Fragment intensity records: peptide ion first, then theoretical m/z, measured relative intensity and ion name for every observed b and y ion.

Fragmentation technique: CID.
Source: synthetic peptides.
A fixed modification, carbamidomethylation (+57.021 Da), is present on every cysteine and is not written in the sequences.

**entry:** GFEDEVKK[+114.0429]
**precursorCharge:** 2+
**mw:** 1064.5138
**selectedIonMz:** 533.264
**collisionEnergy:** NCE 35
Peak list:
205.097[38] [b2]
261.156[3] [y1]
309.184[2] [y4++]
334.140[10] [b3]
389.251[71] [y2]
403.190[3] [b7++]
431.219[32] [y6++]
449.167[16] [b4]
488.319[67] [y3]
504.753[61] [y7++]
578.209[18] [b5]
617.362[37] [y4]
677.278[20] [b6]
732.389[100] [y5]
805.373[4] [b7]
861.431[67] [y6]
//

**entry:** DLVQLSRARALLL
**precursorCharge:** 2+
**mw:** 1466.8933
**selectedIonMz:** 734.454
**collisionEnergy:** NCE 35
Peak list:
229.118[3] [b2]
245.186[1] [y2]
328.187[2] [b3]
456.245[1] [b4]
506.835[2] [y9++]
520.304[9] [b9++]
555.823[4] [b10++]
569.329[2] [b5]
570.864[2] [y10++]
585.408[3] [y5]
612.365[11] [b11++]
620.398[18] [y11++]
656.445[7] [y6]
668.907[62] [b12++]
676.940[100] [y12++]
812.547[4] [y7]
883.500[5] [b8]
//

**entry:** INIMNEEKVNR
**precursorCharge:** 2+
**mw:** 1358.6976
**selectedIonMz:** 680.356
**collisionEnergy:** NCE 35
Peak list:
228.134[35] [b2]
289.162[15] [y2]
341.218[25] [b3]
387.709[1] [y6++]
388.230[22] [y3]
444.730[7] [y7++]
472.259[4] [b4]
486.745[1] [b8++]
510.251[29] [y8++]
516.325[36] [y4]
566.793[100] [y9++]
586.302[4] [b5]
623.814[64] [y10++]
645.368[31] [y5]
715.344[6] [b6]
774.410[25] [y6]
844.387[8] [b7]
888.453[81] [y7]
972.482[3] [b8]
1019.494[79] [y8]
1071.550[13] [b9]
1132.578[23] [y9]
1185.593[7] [b10]
1246.621[2] [y10]
//

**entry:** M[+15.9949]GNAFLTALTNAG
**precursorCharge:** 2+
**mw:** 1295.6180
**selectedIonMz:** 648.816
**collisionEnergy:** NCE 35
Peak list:
261.119[11] [y3]
319.107[7] [b3]
362.167[54] [y4]
390.144[18] [b4]
475.251[57] [y5]
537.213[64] [b5]
546.288[86] [y6]
751.344[50] [b7]
760.420[29] [y8]
822.381[57] [b8]
907.488[25] [y9]
935.466[100] [b9]
1036.513[29] [b10]
1150.556[18] [b11]
//

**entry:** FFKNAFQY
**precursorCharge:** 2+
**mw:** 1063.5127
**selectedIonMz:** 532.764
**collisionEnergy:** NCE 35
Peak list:
182.081[23] [y1]
295.144[20] [b2]
310.140[16] [y2]
378.197[4] [b6++]
423.239[5] [b3]
442.227[100] [b7++]
457.208[12] [y3]
459.229[1] [y7++]
537.282[1] [b4]
608.319[19] [b5]
642.288[6] [y5]
755.388[44] [b6]
770.383[53] [y6]
883.446[59] [b7]
917.452[4] [y7]
//

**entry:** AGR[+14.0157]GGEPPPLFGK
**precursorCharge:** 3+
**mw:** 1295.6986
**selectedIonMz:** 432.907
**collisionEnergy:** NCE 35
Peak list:
129.066[1] [b2]
147.113[2] [y1]
271.638[13] [b6++]
320.164[50] [b7++]
329.700[9] [y6++]
351.203[4] [y3]
356.204[2] [b4]
368.690[34] [b8++]
378.226[100] [y7++]
413.226[24] [b5]
417.217[4] [b9++]
442.747[1] [y8++]
464.287[2] [y4]
471.258[4] [y9++]
473.759[2] [b10++]
499.769[1] [y10++]
542.268[52] [b6]
547.293[2] [b11++]
561.340[31] [y5]
575.804[4] [b12++]
584.827[2] [y11++]
639.321[5] [b7]
658.392[21] [y6]
755.445[11] [y7]
//

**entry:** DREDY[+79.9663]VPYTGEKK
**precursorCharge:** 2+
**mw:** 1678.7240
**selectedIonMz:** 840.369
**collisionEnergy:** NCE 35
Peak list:
272.135[2] [b2]
275.208[5] [y2]
401.178[5] [b3]
404.250[1] [y3]
461.272[4] [y4]
516.205[20] [b4]
562.320[10] [y5]
725.383[6] [y6]
759.234[13] [b5]
767.317[10] [b12++]
782.856[79] [y12++]
822.436[100] [y7]
858.303[52] [b6]
921.504[5] [y8]
955.356[1] [b7]
1118.419[18] [b8]
1164.534[15] [y9]
1219.467[3] [b9]
1276.488[2] [b10]
1279.561[3] [y10]
1405.531[26] [b11]
1408.603[1] [y11]
1533.626[8] [b12]
//

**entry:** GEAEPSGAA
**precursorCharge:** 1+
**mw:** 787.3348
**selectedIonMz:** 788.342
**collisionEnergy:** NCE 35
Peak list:
305.146[5] [y4]
387.151[1] [b4]
402.198[100] [y5]
531.241[7] [y6]
571.236[20] [b6]
602.278[8] [y7]
628.257[3] [b7]
699.294[87] [b8]
//

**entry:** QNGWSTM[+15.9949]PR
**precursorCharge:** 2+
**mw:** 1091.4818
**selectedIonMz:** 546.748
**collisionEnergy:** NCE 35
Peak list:
243.109[5] [b2]
272.172[39] [y2]
397.187[5] [y6++]
419.207[16] [y3]
425.697[3] [y7++]
486.210[8] [b4]
520.255[66] [y4]
607.287[100] [y5]
793.366[8] [y6]
821.325[8] [b7]
850.388[24] [y7]
//

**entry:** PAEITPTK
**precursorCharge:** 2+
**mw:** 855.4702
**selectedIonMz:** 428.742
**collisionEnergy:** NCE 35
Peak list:
147.113[4] [y1]
169.097[29] [b2]
248.160[2] [y2]
298.140[18] [b3]
345.213[18] [y3]
411.224[14] [b4]
446.261[18] [y4]
512.271[8] [b5]
559.345[28] [y5]
609.324[1] [b6]
688.388[100] [y6]
710.372[4] [b7]
759.425[47] [y7]
//

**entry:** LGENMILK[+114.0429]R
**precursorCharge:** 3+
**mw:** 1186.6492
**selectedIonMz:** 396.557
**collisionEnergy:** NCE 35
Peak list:
171.113[3] [b2]
175.119[4] [y1]
209.132[2] [y2++]
265.674[18] [y3++]
322.216[10] [y4++]
387.736[4] [y5++]
414.198[9] [b4]
417.257[28] [y2]
444.758[3] [y6++]
509.279[6] [y7++]
530.341[100] [y3]
537.790[47] [y8++]
545.239[59] [b5]
643.425[6] [y4]
658.323[14] [b6]
//

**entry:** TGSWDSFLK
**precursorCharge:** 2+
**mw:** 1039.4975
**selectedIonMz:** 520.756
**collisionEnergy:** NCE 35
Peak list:
147.113[2] [y1]
159.076[25] [b2]
246.108[25] [b3]
260.197[14] [y2]
398.205[12] [y6++]
407.265[17] [y3]
432.188[9] [b4]
441.721[57] [y7++]
470.232[9] [y8++]
494.297[54] [y4]
547.215[22] [b5]
609.324[100] [y5]
634.247[3] [b6]
781.315[6] [b7]
795.404[94] [y6]
882.436[95] [y7]
894.399[23] [b8]
939.457[17] [y8]
//